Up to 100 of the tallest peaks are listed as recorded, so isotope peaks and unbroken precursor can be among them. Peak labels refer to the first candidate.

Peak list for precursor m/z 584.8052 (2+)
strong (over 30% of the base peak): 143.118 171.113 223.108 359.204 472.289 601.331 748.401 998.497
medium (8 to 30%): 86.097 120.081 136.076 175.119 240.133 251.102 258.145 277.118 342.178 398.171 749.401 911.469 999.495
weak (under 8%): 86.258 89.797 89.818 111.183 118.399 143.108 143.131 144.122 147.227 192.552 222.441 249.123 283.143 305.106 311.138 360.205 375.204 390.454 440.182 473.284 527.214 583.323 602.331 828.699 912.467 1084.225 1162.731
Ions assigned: 175.119 [y1 +R]; 359.204 [y3 +PS]; 472.289 [y4 +I]; 601.331 [y5 +E]; 748.401 [y6 +F]; 911.469 [y7 +Y]; 998.497 [y8 +S]; 171.113 [b2 +AV]; 258.145 [b3 +S]; 342.178 [y3-NH3]; 240.133 [b3-H2O]; 143.118 [a2]; 223.108 [internal SY-CO]; 249.123 [internal FE-CO]; 251.102 [internal SY]; 277.118 [internal FE]; 283.143 [internal YF-CO]; 311.138 [internal YF]; 398.171 [internal SYF]; 440.182 [internal YFE]; 527.214 [internal SYFE]; 86.097 [immonium L/I]; 120.081 [immonium F]; 136.076 [immonium Y]; 144.122 [a2 iso1]; 360.205 [y3 iso1]; 602.331 [y5 iso1]; 749.401 [y6 iso1]; 912.467 [y7 iso1]; 999.495 [y8 iso1]
Candidate peptides:
#1 AVSYFEIPSR [0.99]
Modifications: none | Chemical formula: C54H81N13O16 | Calculated mass: 1167.5924 Da | Precursor mass error: +2.9 ppm | Explained intensity: 94% | Backbone bonds with an ion: 7 of 9 | Protein: Alpha-aminoadipate reductase (SMACR_01210, A0A8S8ZNX2) | Neutral mass: 1167.596 Da | Stretches of unproven order: A1-V2, P8-S9

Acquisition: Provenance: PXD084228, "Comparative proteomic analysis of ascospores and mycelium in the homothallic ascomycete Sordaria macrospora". The sample is from Sordaria macrospora. Proteolysis was carried out with trypsin. Acquisition details: instrument Q Exactive HF, fragmentation HCD.